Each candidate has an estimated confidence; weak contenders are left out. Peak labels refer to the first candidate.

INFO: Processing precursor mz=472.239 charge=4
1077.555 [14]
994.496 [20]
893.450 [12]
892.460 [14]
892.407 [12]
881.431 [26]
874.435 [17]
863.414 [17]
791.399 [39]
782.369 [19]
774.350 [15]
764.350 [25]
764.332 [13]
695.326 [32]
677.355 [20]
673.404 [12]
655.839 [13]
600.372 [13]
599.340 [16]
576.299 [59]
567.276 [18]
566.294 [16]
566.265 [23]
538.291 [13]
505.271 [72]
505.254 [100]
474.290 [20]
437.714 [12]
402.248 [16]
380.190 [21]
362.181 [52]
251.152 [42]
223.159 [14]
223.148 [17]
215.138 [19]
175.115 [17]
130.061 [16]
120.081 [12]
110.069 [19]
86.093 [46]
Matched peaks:
505.254,y4
576.299,y5 +A
251.152,b2 +HI
380.190,b3 +E
566.265,b4 +W
695.326,b5 +E
881.431,b7 +SV
994.496,b8 +L
774.350,y7-NH3
874.435,y8-H2O
437.714,y8-H2O²⁺
362.181,b3-H2O
764.332,b6-H2O
863.414,b7-H2O
1077.555,b9-H2O
223.159,a2
215.138,int. LT
110.069,immonium H
Peptide call: HIEWESVLTNTAGC[Carbamidomethyl]LR
Estimated confidence: 99%
Next best: nothing close
PTMs: carbamidomethylation on C14; Elemental formula: C81H128N24O26S; Cleavages seen: 8 of 15; Observed mass: 1884.927 Da; Residues the ladder does not order: H1-I2, S6-V7, T9-T11, G13-R16

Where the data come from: The biological material was derived from Homo sapiens. Recorded for this sample: strain: 414C2 induced pluripotent stem cell line; material: cells. The protease here was trypsin. What were the spectra measured on? TripleTOF 5600.